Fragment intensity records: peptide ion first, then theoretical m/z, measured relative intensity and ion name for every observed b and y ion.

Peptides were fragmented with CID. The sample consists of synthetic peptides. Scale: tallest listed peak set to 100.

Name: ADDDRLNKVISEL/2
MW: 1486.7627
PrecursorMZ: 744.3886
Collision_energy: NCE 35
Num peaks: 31
261.145 4 y2
302.098 2 b3
348.177 15 y3
400.680 1 b7^2+
417.125 3 b4
458.279 1 y8^2+
461.261 13 y4
464.728 9 b8^2+
514.262 42 b9^2+
536.330 34 y9^2+
560.329 7 y5
570.804 63 b10^2+
573.226 18 b5
593.843 84 y10^2+
614.320 21 b11^2+
651.357 100 y11^2+
678.841 65 b12^2+
686.310 22 b6
688.424 23 y6
708.870 5 y12^2+
800.353 56 b7
802.467 6 y7
915.551 4 y8
928.448 63 b8
1027.517 71 b9
1071.652 3 y9
1140.601 72 b10
1186.679 1 y10
1227.633 5 b11
1301.706 1 y11
1356.675 1 b12

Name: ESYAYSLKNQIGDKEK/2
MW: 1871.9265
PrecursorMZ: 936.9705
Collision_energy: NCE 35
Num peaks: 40
276.155 4 y2
380.145 7 b3
404.250 40 y3
451.182 9 b4
466.246 1 y8^2+
471.732 1 b8^2+
519.277 8 y4
530.293 1 y9^2+
576.299 43 y5
592.783 1 b10^2+
614.246 4 b5
630.351 9 y11^2+
649.325 4 b11^2+
677.836 1 b12^2+
689.383 28 y6
701.278 9 b6
711.883 26 y12^2+
735.349 1 b13^2+
747.402 31 y13^2+
799.396 14 b14^2+
814.362 8 b7
817.441 11 y7
828.933 33 y14^2+
863.918 100 b15^2+
872.449 96 y15^2+
931.484 2 y8
942.457 2 b8
1056.500 12 b9
1059.579 66 y9
1172.663 41 y10
1184.558 17 b10
1259.695 85 y11
1297.642 28 b11
1354.664 4 b12
1422.759 34 y12
1469.691 52 b13
1493.796 8 y13
1597.786 9 b14
1656.859 1 y14
1726.828 2 b15

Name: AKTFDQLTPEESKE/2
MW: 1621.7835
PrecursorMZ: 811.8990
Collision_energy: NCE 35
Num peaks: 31
276.155 2 y2
301.187 1 b3
363.187 11 y3
410.190 1 y7^2+
448.255 2 b4
453.240 1 b8^2+
492.230 8 y4
501.766 1 b9^2+
563.282 39 b5
566.288 1 b10^2+
588.275 1 y10^2+
621.273 3 y5
674.325 4 b12^2+
691.341 4 b6
712.333 1 y12^2+
718.325 100 y6
738.372 6 b13^2+
776.380 6 y13^2+
804.425 10 b7
819.373 13 y7
905.473 70 b8
932.457 11 y8
1002.525 1 b9
1060.516 40 y9
1131.568 11 b10
1175.543 11 y10
1260.611 26 b11
1322.611 10 y11
1347.643 14 b12
1423.659 22 y12
1475.738 1 b13

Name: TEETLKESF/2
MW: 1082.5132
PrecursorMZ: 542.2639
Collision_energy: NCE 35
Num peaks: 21
166.086 13 y1
231.098 52 b2
253.118 13 y2
312.174 1 y5^2+
351.687 1 b6^2+
360.140 17 b3
362.697 1 y6^2+
382.161 4 y3
416.208 1 b7^2+
427.219 3 y7^2+
459.724 15 b8^2+
461.188 11 b4
510.256 42 y4
574.272 14 b5
623.340 21 y5
702.367 5 b6
724.388 40 y6
831.409 19 b7
853.430 100 y7
918.441 34 b8
982.473 1 y8

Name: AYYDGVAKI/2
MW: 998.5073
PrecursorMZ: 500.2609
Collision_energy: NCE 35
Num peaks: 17
235.108 32 b2
260.197 13 y2
331.234 12 y3
383.211 5 y7^2+
398.171 9 b3
430.302 2 y4
434.714 47 b8^2+
464.742 6 y8^2+
487.324 11 y5
513.198 7 b4
570.219 2 b5
602.351 20 y6
669.288 21 b6
740.325 35 b7
765.414 100 y7
868.420 62 b8
928.477 2 y8

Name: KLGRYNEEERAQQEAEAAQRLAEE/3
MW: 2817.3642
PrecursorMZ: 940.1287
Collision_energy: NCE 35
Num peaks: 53
277.103 2 y2
299.208 1 b3
309.166 1 y5^2+
348.140 1 y3
373.196 2 y6^2+
431.233 1 b7^2+
444.233 2 y8^2+
455.309 4 b4
461.224 1 y4
544.273 1 y10^2+
560.275 1 b9^2+
617.325 6 y5
618.372 5 b5
638.326 7 b10^2+
673.844 5 b11^2+
732.415 7 b6
737.873 6 b12^2+
745.384 6 y6
772.371 5 y14^2+
801.903 16 b13^2+
816.421 19 y7
850.422 24 y15^2+
861.458 16 b7
866.424 100 b14^2+
887.458 26 y8
914.943 56 y16^2+
966.464 22 b16^2+
979.464 20 y17^2+
990.500 29 b8
1001.982 10 b17^2+
1016.501 9 y9
1037.501 13 b18^2+
1043.985 3 y18^2+
1087.538 21 y10
1101.007 5 y19^2+
1101.530 18 b19^2+
1119.543 12 b9
1179.581 2 b20^2+
1182.539 20 y20^2+
1216.580 8 y11
1260.589 1 y21^2+
1271.641 4 b22^2+
1275.644 1 b10
1336.163 3 b23^2+
1344.639 4 y12
1345.642 8 y23^2+
1346.681 3 b11
1472.698 1 y13
1474.740 6 b12
1543.735 5 y14
1602.798 3 b13
1731.841 1 b14
1931.921 1 b16

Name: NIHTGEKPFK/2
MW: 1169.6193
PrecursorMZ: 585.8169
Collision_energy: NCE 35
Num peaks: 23
228.134 3 b2
262.135 1 b5^2+
294.181 3 y2
353.200 1 y6^2+
365.193 13 b3
391.234 20 y3
403.724 1 y7^2+
439.230 1 b8^2+
466.241 11 b4
472.253 100 y8^2+
512.764 12 b9^2+
519.329 24 y4
523.262 3 b5
528.795 7 y9^2+
648.372 2 y5
652.305 17 b6
705.393 30 y6
780.400 14 b7
806.441 50 y7
877.453 1 b8
943.500 34 y8
1024.521 7 b9
1056.584 1 y9

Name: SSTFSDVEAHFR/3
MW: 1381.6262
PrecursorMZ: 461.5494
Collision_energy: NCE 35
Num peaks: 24
175.071 12 b2
175.119 12 y1
230.127 1 y3^2+
265.645 2 y4^2+
276.119 1 b3
322.187 1 y2
330.167 1 y5^2+
379.701 12 y6^2+
423.187 2 b4
437.214 4 y7^2+
459.246 1 y3
480.730 22 y8^2+
510.219 1 b5
530.283 1 y4
531.230 1 b10^2+
554.265 30 y9^2+
604.765 100 b11^2+
604.788 100 y10^2+
625.246 1 b6
659.326 1 y5
724.315 1 b7
758.394 1 y6
873.421 1 y7
924.395 1 b9

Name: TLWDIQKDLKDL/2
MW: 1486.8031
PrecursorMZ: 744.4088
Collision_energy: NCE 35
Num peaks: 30
215.139 2 b2
247.129 1 y2
366.219 1 y6^2+
375.224 15 y3
401.218 5 b3
430.248 2 y7^2+
443.245 4 b7^2+
486.790 4 y8^2+
488.308 20 y4
516.245 15 b4
544.303 3 y9^2+
557.301 2 b9^2+
603.335 10 y5
621.348 12 b10^2+
629.329 14 b5
637.343 74 y10^2+
678.862 100 b11^2+
693.885 5 y11^2+
731.430 15 y6
757.388 5 b6
859.488 10 y7
885.483 3 b7
972.572 19 y8
1000.510 44 b8
1087.599 17 y9
1113.594 45 b9
1241.689 4 b10
1273.679 9 y10
1356.716 1 b11
1386.763 1 y11

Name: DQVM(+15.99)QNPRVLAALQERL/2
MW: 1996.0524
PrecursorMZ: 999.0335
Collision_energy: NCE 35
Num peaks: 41
288.203 1 y2
343.161 1 b3
417.246 1 y3
457.277 1 y8^2+
490.197 1 b4
493.230 1 b8^2+
545.304 1 y4
599.306 1 b10^2+
618.255 1 b5
633.388 6 y11^2+
634.824 1 b11^2+
658.388 2 y5
670.343 1 b12^2+
690.410 2 y12^2+
726.885 1 b13^2+
729.425 3 y6
732.298 1 b6
754.439 4 y13^2+
790.914 1 b14^2+
800.462 4 y7
827.956 1 y14^2+
829.351 1 b7
855.436 1 b15^2+
877.491 1 y15^2+
913.547 4 y8
933.486 17 b16^2+
941.520 100 y16^2+
985.452 1 b8
1012.615 3 y9
1084.520 1 b9
1168.716 1 y10
1197.604 1 b10
1265.769 2 y11
1268.642 2 b11
1339.679 2 b12
1379.812 1 y12
1452.763 1 b13
1507.870 1 y13
1580.821 1 b14
1654.906 1 y14
1709.864 3 b15

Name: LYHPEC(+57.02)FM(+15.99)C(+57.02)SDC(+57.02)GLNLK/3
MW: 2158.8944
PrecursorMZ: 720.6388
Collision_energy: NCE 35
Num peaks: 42
244.166 3 y4^2+
256.137 2 b4^2+
260.197 11 y2
277.155 3 b2
352.692 2 y6^2+
374.240 23 y3
400.673 2 b6^2+
410.205 7 y7^2+
414.214 9 b3
474.208 11 b7^2+
487.324 9 y4
511.266 4 b4
533.736 33 y9^2+
544.345 24 y5
547.725 39 b8^2+
607.254 14 y10^2+
627.741 22 b9^2+
640.309 7 b5
671.257 35 b10^2+
680.788 9 y11^2+
704.376 47 y6
728.770 3 b11^2+
760.804 6 y12^2+
800.340 11 b6
808.785 19 b12^2+
819.403 100 y7
825.325 2 y13^2+
837.296 9 b13^2+
873.851 18 y14^2+
893.838 25 b14^2+
906.435 29 y8
942.381 10 y15^2+
947.408 17 b7
950.860 25 b15^2+
1007.402 28 b16^2+
1023.912 3 y16^2+
1066.466 36 y9
1094.443 25 b8
1213.501 3 y10
1254.474 2 b9
1341.506 2 b10
1456.533 1 b11

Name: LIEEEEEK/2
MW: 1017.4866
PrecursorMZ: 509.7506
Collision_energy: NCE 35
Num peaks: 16
147.113 1 y1
227.175 22 b2
276.155 2 y2
332.145 1 y5^2+
356.218 3 b3
396.667 1 y6^2+
405.198 2 y3
453.209 2 y7^2+
485.261 2 b4
534.241 3 y4
614.303 1 b5
663.283 11 y5
743.346 2 b6
792.326 100 y6
872.388 2 b7
905.410 4 y7

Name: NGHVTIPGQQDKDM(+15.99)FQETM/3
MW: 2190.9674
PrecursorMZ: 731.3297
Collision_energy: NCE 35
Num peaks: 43
251.106 8 y2
255.127 1 b5^2+
309.131 2 b3
360.195 1 b7^2+
380.149 4 y3
408.199 2 b4
452.735 4 b9^2+
508.207 6 y4
509.247 3 b5
516.765 4 b10^2+
523.220 1 y8^2+
574.278 3 b11^2+
580.734 1 y9^2+
622.331 25 b6
638.326 7 b12^2+
644.763 4 y10^2+
655.276 7 y5
695.839 5 b13^2+
708.792 2 y11^2+
719.383 18 b7
737.303 1 y12^2+
769.357 24 b14^2+
776.405 6 b8
785.829 25 y13^2+
802.311 4 y6
842.371 1 y14^2+
842.891 34 b15^2+
892.895 1 y15^2+
904.464 3 b9
906.920 62 b16^2+
917.338 3 y7
942.429 1 y16^2+
971.442 100 b17^2+
1010.959 1 y17^2+
1021.965 43 b18^2+
1032.522 1 b10
1039.469 1 y18^2+
1045.433 2 y8
1147.549 2 b11
1160.460 2 y9
1275.644 1 b12
1288.518 1 y10
1390.671 1 b13

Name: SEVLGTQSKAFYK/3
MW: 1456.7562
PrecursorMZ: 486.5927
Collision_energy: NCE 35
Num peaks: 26
147.113 1 y1
217.082 29 b2
229.126 1 y3^2+
310.176 1 y2
316.150 17 b3
328.692 1 y5^2+
372.208 1 y6^2+
429.234 12 b4
436.237 1 y7^2+
465.748 3 b9^2+
501.267 1 b10^2+
515.272 41 y9^2+
528.282 1 y4
571.814 50 y10^2+
587.304 1 b6
621.348 100 y11^2+
656.333 1 b12^2+
656.377 1 y5
685.869 3 y12^2+
715.362 1 b7
743.409 1 y6
802.394 1 b8
871.467 1 y7
972.515 1 y8
1001.526 1 b10
1029.536 1 y9